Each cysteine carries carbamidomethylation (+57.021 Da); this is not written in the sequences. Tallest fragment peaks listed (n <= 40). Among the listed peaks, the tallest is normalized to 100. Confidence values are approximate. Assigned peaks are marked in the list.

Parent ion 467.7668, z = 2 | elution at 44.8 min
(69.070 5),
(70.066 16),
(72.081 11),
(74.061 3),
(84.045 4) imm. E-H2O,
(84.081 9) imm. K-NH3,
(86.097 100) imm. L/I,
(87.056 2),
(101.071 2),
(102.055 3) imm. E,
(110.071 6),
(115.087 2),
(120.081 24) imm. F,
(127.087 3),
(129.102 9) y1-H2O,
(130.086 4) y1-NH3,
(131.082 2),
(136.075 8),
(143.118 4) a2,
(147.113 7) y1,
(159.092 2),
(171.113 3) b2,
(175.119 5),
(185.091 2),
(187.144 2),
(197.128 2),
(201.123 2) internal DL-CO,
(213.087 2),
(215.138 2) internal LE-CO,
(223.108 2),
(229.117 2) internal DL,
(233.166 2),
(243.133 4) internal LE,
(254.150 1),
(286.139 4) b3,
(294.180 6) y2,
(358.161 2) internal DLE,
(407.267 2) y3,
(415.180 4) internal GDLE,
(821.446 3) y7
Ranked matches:
1. IGDLELFK (confidence 0.99)
PTMs: none | Monoisotopic mass: 933.5171 Da | Precursor error: +2.0 ppm | Matched intensity: 71% | Cleavages seen: 6 of 7 | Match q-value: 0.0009 | Stretches of unproven order: L4-E5

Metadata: Cleavage enzyme: trypsin. Fragment ions were generated by HCD.